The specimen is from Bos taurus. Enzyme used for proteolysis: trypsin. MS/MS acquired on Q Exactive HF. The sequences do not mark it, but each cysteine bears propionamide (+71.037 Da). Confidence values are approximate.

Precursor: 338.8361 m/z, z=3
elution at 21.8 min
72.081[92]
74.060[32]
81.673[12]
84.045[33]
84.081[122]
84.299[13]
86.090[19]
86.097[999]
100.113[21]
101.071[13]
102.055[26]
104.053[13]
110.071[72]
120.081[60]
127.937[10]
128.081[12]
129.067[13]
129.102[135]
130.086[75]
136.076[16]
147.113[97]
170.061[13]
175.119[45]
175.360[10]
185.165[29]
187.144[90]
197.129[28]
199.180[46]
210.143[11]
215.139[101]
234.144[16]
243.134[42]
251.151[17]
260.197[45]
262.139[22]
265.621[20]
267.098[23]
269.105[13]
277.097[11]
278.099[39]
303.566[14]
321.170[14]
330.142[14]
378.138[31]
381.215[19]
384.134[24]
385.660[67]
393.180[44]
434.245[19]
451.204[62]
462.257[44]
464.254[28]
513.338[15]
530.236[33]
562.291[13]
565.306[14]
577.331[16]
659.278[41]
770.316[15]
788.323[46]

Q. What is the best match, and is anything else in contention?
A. ILEEHMDK
Confidence: 0.99

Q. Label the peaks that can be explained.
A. 147.11 is y1 +K | 74.06 is y1^2 | 262.14 is y2 +D | 393.18 is y3 +M | 530.24 is y4 +H | 265.62 is y4^2 | 659.28 is y5 +E | 330.14 is y5^2 | 788.32 is y6 +E | 451.20 is y7^2 +L | 129.10 is y1-H2O | 130.09 is y1-NH3 | 770.32 is y6-H2O | 385.66 is y6-H2O^2 | 199.18 is a2 | 215.14 is int LE-CO | 243.13 is int LE | 269.11 is int HM | 384.13 is int HMD | 84.05 is imm. E-H2O | 84.08 is imm. K-NH3 | 86.10 is imm. L/I | 102.06 is imm. E | 104.05 is imm. M | 110.07 is imm. H

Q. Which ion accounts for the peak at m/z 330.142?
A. The peak at m/z 330.142 is the ion y5^2, which here means the last 5 residues (EHMDK), charge 2+.